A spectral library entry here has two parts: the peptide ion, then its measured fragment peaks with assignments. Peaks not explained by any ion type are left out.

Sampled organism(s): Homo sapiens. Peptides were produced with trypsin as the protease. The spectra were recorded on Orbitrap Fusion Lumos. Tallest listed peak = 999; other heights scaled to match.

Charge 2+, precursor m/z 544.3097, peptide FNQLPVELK
m/z 120.080, RelativeIntensity 612, assignment immonium F
m/z 129.102, RelativeIntensity 88, assignment y1-H2O
m/z 130.086, RelativeIntensity 31, assignment y1-NH3
m/z 147.112, RelativeIntensity 80, assignment y1
m/z 169.133, RelativeIntensity 40, assignment int. PV-CO
m/z 197.128, RelativeIntensity 77, assignment int. PV
m/z 234.124, RelativeIntensity 49, assignment a2
m/z 242.150, RelativeIntensity 39, assignment int. QL
m/z 243.109, RelativeIntensity 84, assignment int. NQ
m/z 245.092, RelativeIntensity 123, assignment b2-NH3
m/z 260.197, RelativeIntensity 147, assignment y2
m/z 262.119, RelativeIntensity 241, assignment b2
m/z 293.185, RelativeIntensity 34, assignment y5 2+
m/z 326.171, RelativeIntensity 192, assignment int. PVE
m/z 356.191, RelativeIntensity 37, assignment int. NQL
m/z 371.229, RelativeIntensity 78, assignment y3-H2O
m/z 373.151, RelativeIntensity 121, assignment b3-NH3
m/z 389.239, RelativeIntensity 104, assignment y3
m/z 390.177, RelativeIntensity 186, assignment b3
m/z 404.751, RelativeIntensity 38, assignment y7-H2O 2+
m/z 439.256, RelativeIntensity 148, assignment int. LPVE
m/z 488.312, RelativeIntensity 42, assignment y4
m/z 503.263, RelativeIntensity 32, assignment b4
m/z 585.361, RelativeIntensity 999, assignment y5
m/z 698.444, RelativeIntensity 297, assignment y6
m/z 808.493, RelativeIntensity 50, assignment y7-H2O
m/z 809.478, RelativeIntensity 167, assignment y7-NH3
m/z 826.502, RelativeIntensity 190, assignment y7
m/z 940.544, RelativeIntensity 108, assignment y8
Reliability: 99%